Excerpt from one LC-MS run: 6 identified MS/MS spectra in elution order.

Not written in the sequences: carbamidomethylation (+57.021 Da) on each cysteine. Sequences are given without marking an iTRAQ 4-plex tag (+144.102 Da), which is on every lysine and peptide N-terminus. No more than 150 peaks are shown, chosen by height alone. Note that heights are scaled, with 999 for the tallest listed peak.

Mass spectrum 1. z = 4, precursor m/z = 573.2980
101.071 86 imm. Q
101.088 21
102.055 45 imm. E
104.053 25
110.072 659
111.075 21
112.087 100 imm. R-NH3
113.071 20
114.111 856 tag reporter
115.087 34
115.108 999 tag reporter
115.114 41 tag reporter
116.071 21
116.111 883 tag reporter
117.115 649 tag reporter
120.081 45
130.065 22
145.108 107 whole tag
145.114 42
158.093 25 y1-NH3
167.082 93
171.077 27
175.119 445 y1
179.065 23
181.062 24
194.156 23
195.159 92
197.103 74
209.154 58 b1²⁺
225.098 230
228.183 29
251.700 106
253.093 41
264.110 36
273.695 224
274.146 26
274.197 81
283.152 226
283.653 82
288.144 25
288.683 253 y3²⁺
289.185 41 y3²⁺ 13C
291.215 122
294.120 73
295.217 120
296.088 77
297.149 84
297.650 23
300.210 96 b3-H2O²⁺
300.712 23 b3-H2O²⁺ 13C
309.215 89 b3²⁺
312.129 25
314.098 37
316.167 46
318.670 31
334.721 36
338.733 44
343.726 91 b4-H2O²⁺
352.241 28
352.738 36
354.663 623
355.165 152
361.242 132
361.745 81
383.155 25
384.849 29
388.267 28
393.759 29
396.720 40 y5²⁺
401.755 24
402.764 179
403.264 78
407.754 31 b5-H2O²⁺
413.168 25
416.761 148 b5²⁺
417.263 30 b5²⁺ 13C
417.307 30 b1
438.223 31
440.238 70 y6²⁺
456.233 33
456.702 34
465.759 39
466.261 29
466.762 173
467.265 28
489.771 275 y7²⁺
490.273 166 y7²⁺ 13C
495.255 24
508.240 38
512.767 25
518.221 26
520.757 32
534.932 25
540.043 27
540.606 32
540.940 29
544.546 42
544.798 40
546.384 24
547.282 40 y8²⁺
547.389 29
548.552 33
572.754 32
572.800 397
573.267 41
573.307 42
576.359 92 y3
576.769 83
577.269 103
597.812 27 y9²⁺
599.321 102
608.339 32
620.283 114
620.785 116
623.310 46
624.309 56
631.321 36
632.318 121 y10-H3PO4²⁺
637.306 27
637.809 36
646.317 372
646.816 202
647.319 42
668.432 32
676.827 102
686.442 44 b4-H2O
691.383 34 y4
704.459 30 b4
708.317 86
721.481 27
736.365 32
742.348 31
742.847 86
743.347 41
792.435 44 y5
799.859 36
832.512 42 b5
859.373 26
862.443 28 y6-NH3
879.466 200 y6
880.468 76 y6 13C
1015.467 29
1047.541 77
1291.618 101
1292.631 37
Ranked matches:
* KLSSQPS(+79.97)TDVSTDKER (confidence 0.85)
* KLSSQPST(+79.97)DVSTDKER (confidence 0.15)
Formula: C84[13C]9H161N25[15N]3O36P
Mass error: +2.2 ppm

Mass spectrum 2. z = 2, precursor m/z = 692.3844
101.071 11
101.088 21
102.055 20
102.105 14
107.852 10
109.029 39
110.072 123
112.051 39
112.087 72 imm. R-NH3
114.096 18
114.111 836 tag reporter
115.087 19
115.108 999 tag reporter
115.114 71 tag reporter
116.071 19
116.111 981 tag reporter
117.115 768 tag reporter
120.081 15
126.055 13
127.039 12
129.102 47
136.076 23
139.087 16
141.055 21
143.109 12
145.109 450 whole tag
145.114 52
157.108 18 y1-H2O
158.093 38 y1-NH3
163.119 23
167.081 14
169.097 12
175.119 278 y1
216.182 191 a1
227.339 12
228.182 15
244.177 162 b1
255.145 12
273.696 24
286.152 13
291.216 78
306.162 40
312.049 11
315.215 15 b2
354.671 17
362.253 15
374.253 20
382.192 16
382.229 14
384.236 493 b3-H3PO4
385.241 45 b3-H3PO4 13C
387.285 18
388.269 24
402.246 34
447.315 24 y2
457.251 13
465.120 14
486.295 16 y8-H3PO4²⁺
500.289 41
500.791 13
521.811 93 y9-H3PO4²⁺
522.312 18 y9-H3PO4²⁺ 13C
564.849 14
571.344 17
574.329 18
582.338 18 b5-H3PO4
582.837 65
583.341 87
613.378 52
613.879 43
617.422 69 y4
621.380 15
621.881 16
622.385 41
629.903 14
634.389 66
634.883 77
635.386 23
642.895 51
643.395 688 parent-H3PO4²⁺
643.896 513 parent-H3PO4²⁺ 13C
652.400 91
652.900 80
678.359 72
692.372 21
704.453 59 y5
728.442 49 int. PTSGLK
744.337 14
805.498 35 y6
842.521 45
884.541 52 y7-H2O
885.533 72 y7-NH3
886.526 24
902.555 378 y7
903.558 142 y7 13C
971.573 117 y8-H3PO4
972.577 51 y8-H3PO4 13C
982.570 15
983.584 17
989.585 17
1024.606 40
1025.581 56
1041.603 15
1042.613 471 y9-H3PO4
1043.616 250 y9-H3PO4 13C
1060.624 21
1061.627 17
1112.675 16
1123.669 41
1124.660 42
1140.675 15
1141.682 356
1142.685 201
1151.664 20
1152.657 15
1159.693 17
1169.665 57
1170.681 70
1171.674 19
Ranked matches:
* VAS(+79.97)PTSGLKR (confidence 0.99)
Formula: C51[13C]6H103N16[15N]2O19P
Mass error: +1.2 ppm

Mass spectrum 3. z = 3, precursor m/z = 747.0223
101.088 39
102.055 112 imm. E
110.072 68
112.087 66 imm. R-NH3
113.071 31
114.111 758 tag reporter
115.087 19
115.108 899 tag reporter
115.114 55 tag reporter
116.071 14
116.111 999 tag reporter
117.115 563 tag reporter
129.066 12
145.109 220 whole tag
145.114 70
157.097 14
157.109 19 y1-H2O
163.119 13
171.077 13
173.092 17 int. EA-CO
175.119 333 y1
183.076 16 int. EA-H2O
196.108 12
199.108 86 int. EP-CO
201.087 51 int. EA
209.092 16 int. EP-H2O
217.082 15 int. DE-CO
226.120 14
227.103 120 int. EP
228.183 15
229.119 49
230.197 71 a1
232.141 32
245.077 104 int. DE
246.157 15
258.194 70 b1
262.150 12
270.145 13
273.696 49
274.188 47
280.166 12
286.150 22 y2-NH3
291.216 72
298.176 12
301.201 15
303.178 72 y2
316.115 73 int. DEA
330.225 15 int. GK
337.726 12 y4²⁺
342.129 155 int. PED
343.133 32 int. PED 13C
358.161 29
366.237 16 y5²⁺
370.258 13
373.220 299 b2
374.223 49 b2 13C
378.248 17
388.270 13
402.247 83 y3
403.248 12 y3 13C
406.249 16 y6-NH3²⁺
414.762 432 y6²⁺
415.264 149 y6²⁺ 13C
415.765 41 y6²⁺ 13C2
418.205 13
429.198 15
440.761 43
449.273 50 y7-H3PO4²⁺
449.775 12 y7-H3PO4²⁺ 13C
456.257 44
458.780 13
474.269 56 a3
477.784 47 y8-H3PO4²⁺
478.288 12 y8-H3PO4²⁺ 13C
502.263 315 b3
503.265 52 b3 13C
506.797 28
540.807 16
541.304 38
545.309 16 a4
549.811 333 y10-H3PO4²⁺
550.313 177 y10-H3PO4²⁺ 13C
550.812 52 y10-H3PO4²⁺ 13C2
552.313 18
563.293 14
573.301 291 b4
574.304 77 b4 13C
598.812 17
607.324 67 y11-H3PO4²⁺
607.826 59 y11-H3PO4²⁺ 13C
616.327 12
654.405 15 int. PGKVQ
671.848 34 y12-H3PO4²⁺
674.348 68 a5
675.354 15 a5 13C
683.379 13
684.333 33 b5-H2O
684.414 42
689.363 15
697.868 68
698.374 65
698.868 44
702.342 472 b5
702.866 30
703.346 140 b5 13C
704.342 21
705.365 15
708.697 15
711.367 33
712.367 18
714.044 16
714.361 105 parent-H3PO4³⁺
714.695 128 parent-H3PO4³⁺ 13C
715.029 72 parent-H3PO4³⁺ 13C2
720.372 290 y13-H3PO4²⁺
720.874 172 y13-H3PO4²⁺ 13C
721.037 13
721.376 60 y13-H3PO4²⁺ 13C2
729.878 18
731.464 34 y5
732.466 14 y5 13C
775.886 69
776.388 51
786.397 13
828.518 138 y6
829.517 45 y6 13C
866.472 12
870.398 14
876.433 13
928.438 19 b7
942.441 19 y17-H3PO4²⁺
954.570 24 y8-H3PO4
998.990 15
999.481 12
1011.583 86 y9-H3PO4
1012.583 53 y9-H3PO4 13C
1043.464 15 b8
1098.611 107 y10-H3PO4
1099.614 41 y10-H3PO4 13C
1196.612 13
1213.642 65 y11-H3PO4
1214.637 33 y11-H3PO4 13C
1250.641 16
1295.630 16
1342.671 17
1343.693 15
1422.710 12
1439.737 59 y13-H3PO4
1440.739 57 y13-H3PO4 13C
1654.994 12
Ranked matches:
* LDEAEPEDSGGS(+79.97)PGKVQR (confidence 0.99)
Formula: C84[13C]6H148N25[15N]2O37P
Mass error: +1.9 ppm

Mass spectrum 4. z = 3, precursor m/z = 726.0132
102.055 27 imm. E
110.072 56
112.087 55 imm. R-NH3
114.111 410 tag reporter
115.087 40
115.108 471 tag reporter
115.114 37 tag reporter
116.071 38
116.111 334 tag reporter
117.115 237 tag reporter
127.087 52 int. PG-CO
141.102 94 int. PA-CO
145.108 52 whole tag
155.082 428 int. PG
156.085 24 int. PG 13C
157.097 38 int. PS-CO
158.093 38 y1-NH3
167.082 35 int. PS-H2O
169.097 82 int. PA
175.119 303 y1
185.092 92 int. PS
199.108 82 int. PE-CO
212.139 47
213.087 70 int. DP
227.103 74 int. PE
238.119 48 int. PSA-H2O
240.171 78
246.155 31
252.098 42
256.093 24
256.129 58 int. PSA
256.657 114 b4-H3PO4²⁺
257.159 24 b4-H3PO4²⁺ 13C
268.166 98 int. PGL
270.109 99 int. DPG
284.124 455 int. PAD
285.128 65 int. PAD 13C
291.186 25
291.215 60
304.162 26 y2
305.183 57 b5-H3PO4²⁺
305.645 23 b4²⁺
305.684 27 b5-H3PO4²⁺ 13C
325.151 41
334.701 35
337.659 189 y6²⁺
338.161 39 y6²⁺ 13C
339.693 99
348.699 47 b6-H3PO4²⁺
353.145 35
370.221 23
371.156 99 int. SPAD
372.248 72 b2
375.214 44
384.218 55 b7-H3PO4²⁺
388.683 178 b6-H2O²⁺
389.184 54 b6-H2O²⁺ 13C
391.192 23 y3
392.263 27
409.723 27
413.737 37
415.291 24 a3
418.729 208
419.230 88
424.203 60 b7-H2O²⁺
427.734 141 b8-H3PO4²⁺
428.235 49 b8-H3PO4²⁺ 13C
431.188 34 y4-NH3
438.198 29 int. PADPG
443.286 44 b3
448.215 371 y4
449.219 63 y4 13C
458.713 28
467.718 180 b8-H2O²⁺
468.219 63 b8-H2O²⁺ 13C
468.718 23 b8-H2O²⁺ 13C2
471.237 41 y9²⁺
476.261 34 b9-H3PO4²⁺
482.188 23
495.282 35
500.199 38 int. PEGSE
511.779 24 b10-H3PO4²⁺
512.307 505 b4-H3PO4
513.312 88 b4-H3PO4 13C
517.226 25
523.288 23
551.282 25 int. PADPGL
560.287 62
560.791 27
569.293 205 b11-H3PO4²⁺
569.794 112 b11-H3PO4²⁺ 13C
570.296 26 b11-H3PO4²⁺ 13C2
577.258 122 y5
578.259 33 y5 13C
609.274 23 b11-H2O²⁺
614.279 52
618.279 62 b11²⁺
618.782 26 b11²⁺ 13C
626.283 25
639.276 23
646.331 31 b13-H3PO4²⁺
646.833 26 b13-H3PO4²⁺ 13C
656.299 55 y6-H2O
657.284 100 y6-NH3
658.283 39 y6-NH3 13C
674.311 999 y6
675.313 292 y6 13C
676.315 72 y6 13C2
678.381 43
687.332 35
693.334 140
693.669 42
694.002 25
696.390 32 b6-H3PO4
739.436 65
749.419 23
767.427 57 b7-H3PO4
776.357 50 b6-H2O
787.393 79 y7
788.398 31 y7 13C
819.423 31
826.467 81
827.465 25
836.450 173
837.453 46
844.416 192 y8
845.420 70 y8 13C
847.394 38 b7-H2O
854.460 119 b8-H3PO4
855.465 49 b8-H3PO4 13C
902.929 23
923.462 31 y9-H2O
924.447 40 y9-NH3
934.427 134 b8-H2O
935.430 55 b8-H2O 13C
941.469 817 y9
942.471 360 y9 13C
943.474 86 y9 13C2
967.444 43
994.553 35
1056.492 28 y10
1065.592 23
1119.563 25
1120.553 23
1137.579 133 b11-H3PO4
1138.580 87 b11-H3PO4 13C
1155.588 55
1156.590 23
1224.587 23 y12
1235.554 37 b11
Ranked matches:
* ARAS(+79.97)PSASPADPGLPEGSER (confidence 0.99)
Formula: C84[13C]3H143N27[15N]O35P
Mass error: +4.5 ppm

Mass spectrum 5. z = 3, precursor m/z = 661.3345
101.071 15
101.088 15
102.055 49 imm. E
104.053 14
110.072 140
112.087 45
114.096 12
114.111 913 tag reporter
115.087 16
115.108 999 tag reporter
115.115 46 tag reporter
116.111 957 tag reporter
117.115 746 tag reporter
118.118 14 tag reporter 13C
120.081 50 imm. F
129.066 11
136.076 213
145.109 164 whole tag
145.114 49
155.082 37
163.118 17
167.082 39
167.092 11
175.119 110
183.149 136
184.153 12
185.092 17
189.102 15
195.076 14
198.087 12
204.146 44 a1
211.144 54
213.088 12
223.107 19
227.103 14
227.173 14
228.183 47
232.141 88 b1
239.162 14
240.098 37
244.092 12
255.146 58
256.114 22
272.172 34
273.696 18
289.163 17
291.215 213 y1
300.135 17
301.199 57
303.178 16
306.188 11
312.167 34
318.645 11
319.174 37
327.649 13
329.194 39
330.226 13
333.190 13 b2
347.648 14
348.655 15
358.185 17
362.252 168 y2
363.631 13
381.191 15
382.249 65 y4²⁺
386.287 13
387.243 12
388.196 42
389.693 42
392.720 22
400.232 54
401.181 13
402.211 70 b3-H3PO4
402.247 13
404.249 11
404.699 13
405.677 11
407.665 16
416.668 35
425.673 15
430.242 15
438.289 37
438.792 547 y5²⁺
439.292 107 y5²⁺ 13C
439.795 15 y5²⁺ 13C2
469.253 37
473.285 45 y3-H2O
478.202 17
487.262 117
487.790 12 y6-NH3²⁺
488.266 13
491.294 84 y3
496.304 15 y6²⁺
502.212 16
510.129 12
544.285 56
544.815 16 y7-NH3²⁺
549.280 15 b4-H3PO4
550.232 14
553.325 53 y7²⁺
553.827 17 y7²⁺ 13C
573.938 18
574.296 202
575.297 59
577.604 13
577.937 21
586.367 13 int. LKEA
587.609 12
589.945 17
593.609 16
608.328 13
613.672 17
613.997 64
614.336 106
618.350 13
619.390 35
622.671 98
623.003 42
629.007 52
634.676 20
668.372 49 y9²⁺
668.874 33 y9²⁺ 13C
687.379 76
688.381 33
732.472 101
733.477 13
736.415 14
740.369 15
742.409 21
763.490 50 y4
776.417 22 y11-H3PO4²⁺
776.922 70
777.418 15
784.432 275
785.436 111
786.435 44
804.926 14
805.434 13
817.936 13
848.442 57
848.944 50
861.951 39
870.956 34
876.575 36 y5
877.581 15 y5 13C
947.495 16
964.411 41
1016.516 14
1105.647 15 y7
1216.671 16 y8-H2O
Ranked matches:
* STS(+79.97)FTENDLKEAK (confidence 0.85)
* ST(+79.97)SFTENDLKEAK (confidence 0.10)
Formula: C74[13C]9H137N19[15N]3O31P
Mass error: +2.3 ppm

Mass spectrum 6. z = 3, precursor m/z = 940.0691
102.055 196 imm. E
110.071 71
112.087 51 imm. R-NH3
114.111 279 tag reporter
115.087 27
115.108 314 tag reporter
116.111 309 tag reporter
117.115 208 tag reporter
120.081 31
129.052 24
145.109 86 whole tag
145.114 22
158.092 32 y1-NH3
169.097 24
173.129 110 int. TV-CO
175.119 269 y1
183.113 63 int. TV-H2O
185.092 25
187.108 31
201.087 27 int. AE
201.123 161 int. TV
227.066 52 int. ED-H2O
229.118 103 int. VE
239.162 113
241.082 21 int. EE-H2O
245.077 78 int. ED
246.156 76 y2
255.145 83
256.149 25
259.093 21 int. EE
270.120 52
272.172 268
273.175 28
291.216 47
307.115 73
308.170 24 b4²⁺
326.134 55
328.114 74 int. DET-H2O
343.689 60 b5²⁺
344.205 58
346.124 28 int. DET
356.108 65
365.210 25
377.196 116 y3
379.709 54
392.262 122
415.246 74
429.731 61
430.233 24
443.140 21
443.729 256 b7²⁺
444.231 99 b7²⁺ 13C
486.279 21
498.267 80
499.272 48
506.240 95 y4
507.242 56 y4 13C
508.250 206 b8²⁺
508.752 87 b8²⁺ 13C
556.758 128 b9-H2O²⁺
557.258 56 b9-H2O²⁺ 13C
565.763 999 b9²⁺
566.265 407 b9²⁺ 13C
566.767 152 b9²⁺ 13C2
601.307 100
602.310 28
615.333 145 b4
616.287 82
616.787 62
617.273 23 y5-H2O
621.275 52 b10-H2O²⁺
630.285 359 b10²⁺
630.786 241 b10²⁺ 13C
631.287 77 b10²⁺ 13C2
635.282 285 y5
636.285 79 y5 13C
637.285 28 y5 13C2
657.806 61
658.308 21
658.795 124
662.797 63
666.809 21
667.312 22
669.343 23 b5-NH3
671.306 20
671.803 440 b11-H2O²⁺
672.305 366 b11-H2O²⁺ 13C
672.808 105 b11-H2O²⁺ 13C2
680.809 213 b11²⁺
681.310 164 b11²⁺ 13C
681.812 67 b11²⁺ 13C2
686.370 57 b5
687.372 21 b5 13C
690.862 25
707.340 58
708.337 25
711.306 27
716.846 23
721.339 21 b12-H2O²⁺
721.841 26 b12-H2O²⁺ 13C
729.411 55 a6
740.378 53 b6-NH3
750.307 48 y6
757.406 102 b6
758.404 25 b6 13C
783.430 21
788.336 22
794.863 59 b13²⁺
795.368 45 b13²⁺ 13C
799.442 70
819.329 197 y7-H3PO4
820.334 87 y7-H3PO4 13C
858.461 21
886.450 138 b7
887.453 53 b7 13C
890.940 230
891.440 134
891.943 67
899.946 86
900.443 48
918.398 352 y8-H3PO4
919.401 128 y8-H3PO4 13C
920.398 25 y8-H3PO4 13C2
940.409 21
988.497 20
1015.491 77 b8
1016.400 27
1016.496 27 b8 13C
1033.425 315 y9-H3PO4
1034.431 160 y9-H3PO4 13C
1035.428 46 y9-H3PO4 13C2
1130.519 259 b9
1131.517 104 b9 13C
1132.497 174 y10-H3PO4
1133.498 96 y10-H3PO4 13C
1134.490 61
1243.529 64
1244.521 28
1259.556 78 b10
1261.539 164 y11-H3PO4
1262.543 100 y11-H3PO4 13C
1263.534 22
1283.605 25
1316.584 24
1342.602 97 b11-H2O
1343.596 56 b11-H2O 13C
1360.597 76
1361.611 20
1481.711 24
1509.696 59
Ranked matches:
* NRAEAAEEDETVEVDVS(+79.97)DEEMAR (confidence 0.99)
Formula: C106[13C]3H177N31[15N]O51PS
Mass error: +3.0 ppm

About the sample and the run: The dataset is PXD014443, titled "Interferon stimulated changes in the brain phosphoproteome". Taxon: Mus musculus. Experimental condition: material: primary astrocytes; extract: singly phosphorylated peptides; fraction: 2. Proteolysis: trypsin. Spectra from Q Exactive.